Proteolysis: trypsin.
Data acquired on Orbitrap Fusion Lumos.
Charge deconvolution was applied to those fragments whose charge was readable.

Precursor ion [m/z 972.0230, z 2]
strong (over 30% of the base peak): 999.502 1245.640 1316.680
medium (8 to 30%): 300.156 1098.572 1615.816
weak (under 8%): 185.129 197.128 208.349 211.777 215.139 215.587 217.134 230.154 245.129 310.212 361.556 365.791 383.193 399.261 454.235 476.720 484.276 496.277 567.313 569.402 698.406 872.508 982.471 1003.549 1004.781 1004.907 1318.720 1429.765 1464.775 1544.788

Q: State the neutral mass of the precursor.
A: Neutral mass: 1942.031 Da; formula: (m/z − 1.00728) × 2.

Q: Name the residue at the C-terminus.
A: Arginine, i.e. R.

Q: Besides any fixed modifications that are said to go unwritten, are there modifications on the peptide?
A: No, there is none to report.

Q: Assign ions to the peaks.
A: y8 at 999.502; y10 at 1245.640; y11 at 1316.680; y9 at 1098.572; y14 at 1615.816; IAD internal at 300.156; y12 at 1429.765; y13 at 1544.788; b5-H2O at 496.277; b3-H2O at 310.212; y8-NH3 at 982.471; b2-H2O at 197.128; b4 at 399.261; b2 at 215.139; b7 at 698.406; IA internal at 185.129

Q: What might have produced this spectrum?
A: LTIADLAFVPWNNVVDR
Assignment confidence: near certain

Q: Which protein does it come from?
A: Transcriptional regulator URE2 (URE2, P23202), residues 306 to 322.

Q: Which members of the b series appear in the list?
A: b2, b4 and b7.

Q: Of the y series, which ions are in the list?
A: y8, y9, y10, y11, y12, y13 and y14.